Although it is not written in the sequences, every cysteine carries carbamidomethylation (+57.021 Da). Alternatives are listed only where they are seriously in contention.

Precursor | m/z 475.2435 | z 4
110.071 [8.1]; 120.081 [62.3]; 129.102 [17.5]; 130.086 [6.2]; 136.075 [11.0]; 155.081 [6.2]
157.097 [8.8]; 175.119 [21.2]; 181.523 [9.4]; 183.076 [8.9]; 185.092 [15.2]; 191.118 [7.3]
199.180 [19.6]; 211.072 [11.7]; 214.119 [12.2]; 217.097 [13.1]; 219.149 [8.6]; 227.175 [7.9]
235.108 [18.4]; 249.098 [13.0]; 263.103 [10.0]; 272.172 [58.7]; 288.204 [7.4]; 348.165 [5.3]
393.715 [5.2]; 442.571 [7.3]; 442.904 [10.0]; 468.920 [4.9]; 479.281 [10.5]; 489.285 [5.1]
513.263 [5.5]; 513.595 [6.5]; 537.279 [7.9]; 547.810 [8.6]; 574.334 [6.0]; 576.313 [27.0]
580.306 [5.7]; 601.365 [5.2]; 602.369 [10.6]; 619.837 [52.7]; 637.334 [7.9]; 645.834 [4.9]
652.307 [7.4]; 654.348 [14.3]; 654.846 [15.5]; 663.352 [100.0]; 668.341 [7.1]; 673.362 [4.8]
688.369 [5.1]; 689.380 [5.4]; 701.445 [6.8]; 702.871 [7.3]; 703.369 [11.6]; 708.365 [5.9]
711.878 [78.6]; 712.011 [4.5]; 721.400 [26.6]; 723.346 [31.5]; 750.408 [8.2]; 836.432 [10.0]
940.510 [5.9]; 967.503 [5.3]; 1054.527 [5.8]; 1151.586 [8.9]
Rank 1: GGVFDPSSGHTSVIREPR
Chance of being right: 99%
Molecular formula: C81H128N26O27; Error: +0.4 ppm; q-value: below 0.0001; Source protein: RNA recognition motif-containing protein (TGME49_240710, S8FAJ1); Position in protein: 48-65; Taxon: Toxoplasma gondii
Annotated peaks: y12^2 (663.352), y13^2 (711.878), imm(F) (120.081), y2 (272.172), y11^2 (619.837), y10^2 (576.313), y1 (175.119), internal FD-CO (235.108), internal GV-CO (129.102), y12-NH3^2 (654.846), internal PS (185.092), y12-H2O^2 (654.348), b3 (214.119), y13-NH3^2 (703.369), y8^2 (479.281), y12^3 isotope (442.904), internal FD (263.103), internal GV (157.097), y9^2 (547.810), imm(H) (110.071), y12^3 (442.571), y13-H2O^2 (702.871), y14^3 isotope (513.595), y8-NH3 (940.510), y14^3 (513.263)

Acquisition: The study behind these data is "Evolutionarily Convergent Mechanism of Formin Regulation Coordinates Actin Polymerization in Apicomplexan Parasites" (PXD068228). The analysed material came from Toxoplasma gondii ME49. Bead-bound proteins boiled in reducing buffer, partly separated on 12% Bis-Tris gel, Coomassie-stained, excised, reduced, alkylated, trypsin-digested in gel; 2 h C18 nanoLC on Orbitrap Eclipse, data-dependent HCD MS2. Conditions of this sample: strain: ME49; extract: in-gel tryptic digest. Proteins were digested with trypsin. MS instrument: Orbitrap Eclipse.